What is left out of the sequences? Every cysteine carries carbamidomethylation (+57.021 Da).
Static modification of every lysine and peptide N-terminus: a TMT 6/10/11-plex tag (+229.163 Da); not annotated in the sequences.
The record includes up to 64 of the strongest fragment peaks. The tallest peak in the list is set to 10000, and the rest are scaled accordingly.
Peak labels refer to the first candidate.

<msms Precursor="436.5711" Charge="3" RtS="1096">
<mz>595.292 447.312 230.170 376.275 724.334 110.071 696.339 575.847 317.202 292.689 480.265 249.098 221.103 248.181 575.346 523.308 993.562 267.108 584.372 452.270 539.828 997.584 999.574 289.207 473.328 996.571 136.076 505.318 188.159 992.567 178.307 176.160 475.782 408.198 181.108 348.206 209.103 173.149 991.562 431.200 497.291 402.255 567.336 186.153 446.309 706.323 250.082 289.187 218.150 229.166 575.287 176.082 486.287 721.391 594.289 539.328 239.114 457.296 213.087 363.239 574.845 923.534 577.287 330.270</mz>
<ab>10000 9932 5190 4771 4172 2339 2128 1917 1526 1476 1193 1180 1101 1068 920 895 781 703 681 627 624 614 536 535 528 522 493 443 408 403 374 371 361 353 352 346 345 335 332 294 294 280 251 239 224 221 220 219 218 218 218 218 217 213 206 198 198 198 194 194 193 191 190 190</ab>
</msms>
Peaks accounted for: 376.275 -> y1 | 447.312 -> y2 | 584.372 -> y3 | 292.689 -> y3²⁺ | 317.202 -> b1 | 480.265 -> b2 | 595.292 -> b3 | 724.334 -> b4 | 431.200 -> b5²⁺ | 348.206 -> y4-H2O²⁺ | 577.287 -> b3-H2O | 706.323 -> b4-H2O | 289.207 -> a1 | 452.270 -> a2 | 696.339 -> a4 | 181.108 -> int HA-CO | 209.103 -> int HA | 239.114 -> int EH-CO | 249.098 -> int EH-H2O | 267.108 -> int EH | 110.071 -> immonium H | 136.076 -> immonium Y | 230.170 -> intact tag
Plausible peptides:
1. SYDEHAK, probability 0.99
Formula: C52[13C]8H92N12[15N]2O18
Monoisotopic mass: 1306.6923 Da
Intensity explained: 74%
Bonds covered: 6 of 6
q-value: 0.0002
From protein: Albumin (Alb, P07724)
Location: 59-65
Protein's organism: Mus musculus
Measured neutral mass: 1306.691 Da
Order taken from the database: none

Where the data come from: The sample material stems from Mus musculus. The sample: material: jejunal tissue. Enzymatic digestion was performed using trypsin. Spectra from Orbitrap Fusion Lumos, fragmentation method HCD.